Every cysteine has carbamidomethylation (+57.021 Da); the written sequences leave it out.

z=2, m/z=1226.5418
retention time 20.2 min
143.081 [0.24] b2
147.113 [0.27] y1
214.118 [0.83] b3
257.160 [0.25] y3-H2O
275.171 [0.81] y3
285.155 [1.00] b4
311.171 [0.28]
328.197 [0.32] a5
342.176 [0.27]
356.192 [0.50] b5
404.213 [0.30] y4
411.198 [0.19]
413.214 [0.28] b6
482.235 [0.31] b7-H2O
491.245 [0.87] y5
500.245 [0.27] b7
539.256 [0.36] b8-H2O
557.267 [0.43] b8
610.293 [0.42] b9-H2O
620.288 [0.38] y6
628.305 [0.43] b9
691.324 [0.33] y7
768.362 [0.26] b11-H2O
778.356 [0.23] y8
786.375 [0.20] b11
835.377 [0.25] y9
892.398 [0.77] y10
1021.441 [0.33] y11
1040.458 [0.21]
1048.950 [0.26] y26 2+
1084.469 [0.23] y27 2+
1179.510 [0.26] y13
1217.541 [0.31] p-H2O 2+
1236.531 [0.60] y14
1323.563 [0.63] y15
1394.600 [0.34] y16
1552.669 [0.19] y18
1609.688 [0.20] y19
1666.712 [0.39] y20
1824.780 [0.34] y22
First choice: AAAAAGSGAGTGGGTASGGTEGGSAESEGAK, confident, 99%
Modifications: none | Formula: C94H154N32O45 | Monoisotopic mass: 2451.0746 Da | Bond coverage: 25 of 30 | Protein: Heterogeneous nuclear ribonucleoprotein D0 (HNRNPD, Q14103) | Protein positions: 37-67 | Residues the ladder does not order: G10-T11, G14-T15, G19-T20, G29-A30

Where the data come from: This sample is of Homo sapiens origin. Tandem mass spectra were obtained by HCD.